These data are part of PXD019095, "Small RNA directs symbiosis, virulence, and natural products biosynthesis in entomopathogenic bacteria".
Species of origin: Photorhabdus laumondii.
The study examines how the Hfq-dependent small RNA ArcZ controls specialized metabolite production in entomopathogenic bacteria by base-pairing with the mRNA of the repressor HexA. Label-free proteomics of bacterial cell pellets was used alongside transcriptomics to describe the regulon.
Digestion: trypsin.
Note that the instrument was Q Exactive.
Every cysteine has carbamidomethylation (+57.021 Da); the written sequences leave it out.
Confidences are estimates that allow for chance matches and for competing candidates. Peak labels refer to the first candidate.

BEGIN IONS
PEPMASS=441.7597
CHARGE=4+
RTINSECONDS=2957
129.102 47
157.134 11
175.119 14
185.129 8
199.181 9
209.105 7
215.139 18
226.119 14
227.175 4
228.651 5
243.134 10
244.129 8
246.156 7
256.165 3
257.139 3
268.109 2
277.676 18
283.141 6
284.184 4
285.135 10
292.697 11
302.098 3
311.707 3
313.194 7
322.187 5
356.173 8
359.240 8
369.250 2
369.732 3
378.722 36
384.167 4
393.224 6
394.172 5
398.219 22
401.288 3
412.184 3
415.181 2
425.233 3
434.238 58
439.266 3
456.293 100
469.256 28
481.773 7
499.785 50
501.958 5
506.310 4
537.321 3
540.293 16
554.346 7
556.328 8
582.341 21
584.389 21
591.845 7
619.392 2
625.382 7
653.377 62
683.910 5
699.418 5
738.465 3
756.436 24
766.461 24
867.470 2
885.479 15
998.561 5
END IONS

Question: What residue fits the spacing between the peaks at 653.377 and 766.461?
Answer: That is a gap of 113.084, so it matches leucine or isoleucine (L/I) (residue mass 113.084).

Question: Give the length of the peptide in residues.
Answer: Residue count: 16.

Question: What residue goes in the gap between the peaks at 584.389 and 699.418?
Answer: The interval measures 115.029 and matches aspartate (D), residue mass 115.027.

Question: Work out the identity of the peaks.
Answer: y1 +R (175.119), y2 +A (246.156), y3 +L (359.240), y4 +P (456.293), y4²⁺ (228.651), y5 +K (584.389), y5²⁺ (292.697), y6 +D (699.418), y7 +G (756.436), y7²⁺ (378.722), y8 +E (885.479), y9 +L (998.561), y9²⁺ (499.785), y10²⁺ +L (556.328), y11²⁺ +A (591.845), y13²⁺ +AI (683.910), y14³⁺ +H (501.958), b3 +LFH (398.219), b4 +A (469.256), b5 +I (582.341), b6 +A (653.377), b7 +L (766.461), y4-NH3 (439.266), y5-NH3²⁺ (284.184), y8-H2O (867.470), y8-H2O²⁺ (434.238), a5 (554.346), a6 (625.382), a7 (738.465), internal AI-CO (157.134), internal AI (185.129), internal LL-CO (199.181), internal HA (209.105), internal LE-CO (215.139), internal LL (227.175), internal LE (243.134), internal DK (244.129), internal AIA (256.165), internal FH-CO (257.139), internal FH (285.135), internal EGD (302.098), internal HAI (322.187), internal FHA (356.173), internal AIAL (369.250), internal HAIA (393.224), internal LEGD (415.181)

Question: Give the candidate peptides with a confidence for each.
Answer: LFHAIALLEGDKPLAR, probability 99%